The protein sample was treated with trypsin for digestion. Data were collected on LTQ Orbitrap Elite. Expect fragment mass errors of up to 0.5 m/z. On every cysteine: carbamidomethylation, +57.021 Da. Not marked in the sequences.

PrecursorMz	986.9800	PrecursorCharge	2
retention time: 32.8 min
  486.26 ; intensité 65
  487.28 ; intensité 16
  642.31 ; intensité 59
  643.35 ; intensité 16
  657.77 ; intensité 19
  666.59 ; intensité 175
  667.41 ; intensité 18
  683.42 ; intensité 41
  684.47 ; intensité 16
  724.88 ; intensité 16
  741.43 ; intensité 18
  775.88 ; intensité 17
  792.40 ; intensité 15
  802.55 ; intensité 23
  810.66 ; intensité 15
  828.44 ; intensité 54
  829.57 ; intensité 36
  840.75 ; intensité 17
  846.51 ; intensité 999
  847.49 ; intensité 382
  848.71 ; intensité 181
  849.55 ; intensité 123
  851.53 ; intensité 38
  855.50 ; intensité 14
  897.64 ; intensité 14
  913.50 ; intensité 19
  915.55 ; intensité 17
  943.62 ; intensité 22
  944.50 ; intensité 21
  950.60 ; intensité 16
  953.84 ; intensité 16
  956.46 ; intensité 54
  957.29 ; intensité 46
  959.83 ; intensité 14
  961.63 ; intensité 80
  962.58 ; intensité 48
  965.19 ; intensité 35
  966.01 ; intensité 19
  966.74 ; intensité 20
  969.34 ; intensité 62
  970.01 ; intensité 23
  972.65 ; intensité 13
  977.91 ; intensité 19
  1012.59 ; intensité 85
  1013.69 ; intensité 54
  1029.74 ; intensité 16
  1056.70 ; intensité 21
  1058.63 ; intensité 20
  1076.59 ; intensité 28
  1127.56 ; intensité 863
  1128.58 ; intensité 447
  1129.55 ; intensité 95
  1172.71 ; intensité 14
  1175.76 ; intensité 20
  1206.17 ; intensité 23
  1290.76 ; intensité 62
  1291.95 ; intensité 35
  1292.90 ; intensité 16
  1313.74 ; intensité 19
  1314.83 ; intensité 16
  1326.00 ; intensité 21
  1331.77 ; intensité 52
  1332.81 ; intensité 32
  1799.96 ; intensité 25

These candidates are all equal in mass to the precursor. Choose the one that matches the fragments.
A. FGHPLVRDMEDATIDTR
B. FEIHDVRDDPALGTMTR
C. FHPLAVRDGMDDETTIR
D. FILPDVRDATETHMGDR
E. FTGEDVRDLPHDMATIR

FEIHDVRDDPALGTMTR, labeled B. Looking at matched b and y ions, we get 3 for A, 14 for B, 3 for C, 3 for D and 2 for E.

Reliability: 99%
Marked peaks: {"b5": 642.31, "b5 iso1": 643.35, "y12^2": 666.59, "b6": 741.43, "y8-18": 828.44, "y8": 846.51, "y8 iso1": 847.49, "y9-18": 943.62, "y9": 961.63, "y9 iso1": 962.58, "b8": 1012.59, "b8 iso1": 1013.69, "y10-18": 1058.63, "y10": 1076.59, "b9": 1127.56, "b9 iso1": 1128.58, "y12": 1331.77, "y12 iso1": 1332.81}